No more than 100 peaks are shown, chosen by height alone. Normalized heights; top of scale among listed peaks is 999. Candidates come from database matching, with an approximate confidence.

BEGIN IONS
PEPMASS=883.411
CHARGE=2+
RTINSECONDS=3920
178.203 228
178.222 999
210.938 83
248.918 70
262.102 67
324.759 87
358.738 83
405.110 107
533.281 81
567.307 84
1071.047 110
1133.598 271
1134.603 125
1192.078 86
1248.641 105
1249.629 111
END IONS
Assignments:
1133.60	y9
567.31	y9++
1248.64	y10 +D
405.11	b3 +DEC(cam)
1134.60	y9 isotope
Rank 1: DEC(cam)IDPFSK(gg)TGNLR (60%) or anything else (40%)
Measured neutral mass: 1764.807 Da

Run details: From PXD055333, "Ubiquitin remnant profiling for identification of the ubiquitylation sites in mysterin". Source organism: Homo sapiens. Recorded for this sample: strain: HEK293T; material: cells; extract: K-ε-GG ubiquitin remnant peptide enrichment. Proteolysis was carried out with trypsin. Spectra from Orbitrap Fusion Lumos, fragmentation method HCD.